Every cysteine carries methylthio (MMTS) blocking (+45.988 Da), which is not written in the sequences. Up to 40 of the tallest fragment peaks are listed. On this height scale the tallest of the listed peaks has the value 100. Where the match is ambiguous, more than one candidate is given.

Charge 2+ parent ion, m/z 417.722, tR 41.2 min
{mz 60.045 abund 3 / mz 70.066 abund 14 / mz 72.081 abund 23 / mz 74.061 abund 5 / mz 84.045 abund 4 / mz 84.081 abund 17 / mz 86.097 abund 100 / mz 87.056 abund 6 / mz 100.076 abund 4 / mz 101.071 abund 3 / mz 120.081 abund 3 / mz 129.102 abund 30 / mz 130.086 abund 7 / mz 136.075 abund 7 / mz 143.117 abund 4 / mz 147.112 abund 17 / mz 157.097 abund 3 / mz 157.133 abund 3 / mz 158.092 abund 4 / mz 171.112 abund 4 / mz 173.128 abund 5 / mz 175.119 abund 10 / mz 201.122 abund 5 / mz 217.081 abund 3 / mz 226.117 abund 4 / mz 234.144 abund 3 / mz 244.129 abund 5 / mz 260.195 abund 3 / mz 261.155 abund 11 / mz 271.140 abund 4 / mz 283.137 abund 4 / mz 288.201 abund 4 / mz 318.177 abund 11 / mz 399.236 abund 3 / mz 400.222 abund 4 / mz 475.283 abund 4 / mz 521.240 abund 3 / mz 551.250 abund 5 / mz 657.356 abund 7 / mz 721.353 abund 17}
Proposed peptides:
1. LGIM(+15.99)EQK - 95%
Modified residues: oxidation on M4
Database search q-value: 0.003
Source protein: Long-chain-fatty-acid--CoA ligase 1 (FAA1, P30624)
Observed mass: 833.429 Da
Residues the ladder does not order: M4-Q6
Ion assignments: 84.045 (imm E-H2O), 84.081 (imm K-NH3), 86.097 (imm L/I), 101.071 (imm Q), 129.102 (y1-H2O), 130.086 (y1-NH3), 143.117 (a2), 147.112 (y1), 171.112 (b2), 551.250 (y4), 657.356 (y6-CH4SO), 721.353 (y6)

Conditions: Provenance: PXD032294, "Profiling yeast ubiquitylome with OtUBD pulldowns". This sample is of Saccharomyces cerevisiae origin. Sample details: material: whole cell lysate, affinity pulldown eluate; medium: YPD; time: mid-exponential phase. Enzymatic digestion was performed using trypsin. The mass spectrometer used for acquisition was Q Exactive.